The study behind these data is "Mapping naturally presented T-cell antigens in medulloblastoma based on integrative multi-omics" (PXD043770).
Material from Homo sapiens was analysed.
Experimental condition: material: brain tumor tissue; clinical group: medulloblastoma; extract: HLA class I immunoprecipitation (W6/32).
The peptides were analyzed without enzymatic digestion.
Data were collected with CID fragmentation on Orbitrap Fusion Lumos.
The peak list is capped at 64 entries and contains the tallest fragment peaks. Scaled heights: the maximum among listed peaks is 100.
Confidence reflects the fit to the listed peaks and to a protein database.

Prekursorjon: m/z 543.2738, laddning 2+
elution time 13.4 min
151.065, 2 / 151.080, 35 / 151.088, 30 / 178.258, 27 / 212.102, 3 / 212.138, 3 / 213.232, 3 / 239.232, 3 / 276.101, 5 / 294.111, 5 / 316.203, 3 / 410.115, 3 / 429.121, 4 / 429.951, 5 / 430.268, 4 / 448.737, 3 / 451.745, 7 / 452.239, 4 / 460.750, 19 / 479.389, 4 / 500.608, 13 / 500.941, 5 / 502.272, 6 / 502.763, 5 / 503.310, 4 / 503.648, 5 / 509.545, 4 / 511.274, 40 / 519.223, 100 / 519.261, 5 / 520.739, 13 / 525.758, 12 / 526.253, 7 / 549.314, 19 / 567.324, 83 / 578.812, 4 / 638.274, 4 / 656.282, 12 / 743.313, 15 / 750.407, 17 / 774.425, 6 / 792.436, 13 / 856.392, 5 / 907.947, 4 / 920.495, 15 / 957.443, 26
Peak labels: 212.138 is b2-H2O, 276.101 is y2-H2O, 294.111 is y2, 430.268 is b4, 451.745 is b8-H2O++, 452.239 is b8-NH3++, 460.750 is b8++, 511.274 is p-CH4SO++, 519.223 is y4, 549.314 is b5-H2O, 567.324 is b5, 656.282 is y5, 743.313 is y6, 774.425 is b7-H2O, 792.436 is b7, 856.392 is y7, 920.495 is b8, 957.443 is y8
Best match: KTLSHPQQM[Oxidation]
Confidence in the match: 99%
Runners-up: -
Chemical formula: C45H76N14O15S; Calculated monoisotopic mass: 1084.5335 Da; Precursor error: -0.4 ppm; Organism: Homo sapiens; Observed mass: 1084.533 Da; Residues the ladder does not order: P6-Q7